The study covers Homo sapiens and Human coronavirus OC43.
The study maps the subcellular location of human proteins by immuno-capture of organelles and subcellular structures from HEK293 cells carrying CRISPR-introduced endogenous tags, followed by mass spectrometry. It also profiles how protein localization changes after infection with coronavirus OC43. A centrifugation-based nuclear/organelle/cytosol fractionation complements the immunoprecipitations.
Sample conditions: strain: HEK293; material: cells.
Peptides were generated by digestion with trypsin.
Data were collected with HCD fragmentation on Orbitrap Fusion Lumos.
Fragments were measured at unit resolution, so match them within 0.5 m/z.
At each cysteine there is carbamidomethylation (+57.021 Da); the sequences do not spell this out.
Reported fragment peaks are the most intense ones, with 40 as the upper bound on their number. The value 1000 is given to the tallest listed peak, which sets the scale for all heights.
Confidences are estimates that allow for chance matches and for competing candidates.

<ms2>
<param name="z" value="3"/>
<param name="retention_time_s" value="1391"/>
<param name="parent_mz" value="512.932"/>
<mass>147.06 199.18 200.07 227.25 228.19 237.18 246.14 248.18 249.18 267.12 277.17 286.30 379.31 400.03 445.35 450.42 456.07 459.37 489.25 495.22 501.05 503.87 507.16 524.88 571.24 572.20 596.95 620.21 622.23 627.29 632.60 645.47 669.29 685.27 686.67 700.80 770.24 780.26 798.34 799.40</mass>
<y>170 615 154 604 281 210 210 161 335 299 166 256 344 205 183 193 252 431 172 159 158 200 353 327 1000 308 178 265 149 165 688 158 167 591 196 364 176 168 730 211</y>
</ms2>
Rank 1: HEILEASHMIQTK
Posterior probability: 99%
Mods: none
Elemental formula: C66H109N19O21S
Intensity explained: 33%
Backbone bonds with an ion: 8 of 12
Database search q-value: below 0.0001
Taxon: Homo sapiens
Precursor neutral mass: 1535.774 Da
Order not fixed by the main ion series: I3-E5, A6-S7, I10-Q11
Fragment matches: 147.06 = y1, 248.18 = y2, 249.18 = b2-H2O, 267.12 = b2, 379.31 = y6++, 450.42 = b8-H2O++, 459.37 = b8++, 489.25 = y4, 507.16 = parent-H2O+++, 524.88 = b9++, 620.21 = y5, 622.23 = b5, 645.47 = b11++, 700.80 = y12++, 780.26 = b7